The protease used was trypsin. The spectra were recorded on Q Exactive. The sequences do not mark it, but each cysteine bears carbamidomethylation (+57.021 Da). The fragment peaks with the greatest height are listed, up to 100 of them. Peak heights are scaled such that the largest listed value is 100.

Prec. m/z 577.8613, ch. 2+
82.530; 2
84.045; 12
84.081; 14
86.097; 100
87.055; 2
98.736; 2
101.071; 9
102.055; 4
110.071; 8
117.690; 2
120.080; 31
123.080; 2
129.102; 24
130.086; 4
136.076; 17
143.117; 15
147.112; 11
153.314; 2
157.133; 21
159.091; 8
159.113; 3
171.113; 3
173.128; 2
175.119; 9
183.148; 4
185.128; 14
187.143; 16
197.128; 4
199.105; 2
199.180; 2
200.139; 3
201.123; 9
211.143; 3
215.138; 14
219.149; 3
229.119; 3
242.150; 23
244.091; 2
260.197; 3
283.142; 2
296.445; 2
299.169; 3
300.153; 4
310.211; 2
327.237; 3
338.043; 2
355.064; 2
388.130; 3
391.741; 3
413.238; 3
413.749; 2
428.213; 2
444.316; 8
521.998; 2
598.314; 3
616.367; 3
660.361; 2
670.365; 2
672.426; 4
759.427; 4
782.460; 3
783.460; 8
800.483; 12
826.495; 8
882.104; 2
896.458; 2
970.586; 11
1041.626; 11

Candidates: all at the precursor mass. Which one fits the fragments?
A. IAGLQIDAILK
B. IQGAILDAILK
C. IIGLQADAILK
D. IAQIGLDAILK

Answer: A
The matched b and y ions number 9 for A, 7 for B, 4 for C and 7 for D.

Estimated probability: 0.99
Fragment assignments: 86.097 = imm. L/I, 129.102 = y1-H2O, 242.150 = b3, 157.133 = a2, 143.117 = int. GL-CO, 84.081 = imm. K-NH3, 185.128 = b2, 800.483 = y7, 84.045 = imm. Q-NH3, 1041.626 = y10, 147.112 = y1, 970.586 = y9, 101.071 = imm. Q, 201.123 = int. ID-CO, 783.460 = y7-NH3, 444.316 = y4, 672.426 = y6, 300.153 = int. IDA, 130.086 = y1-NH3, 260.197 = y2, 229.119 = int. ID, 299.169 = int. GLQ, 413.238 = int. IDAI, 171.113 = int. GL, 391.741 = y7-H2O^2, 428.213 = int. QIDA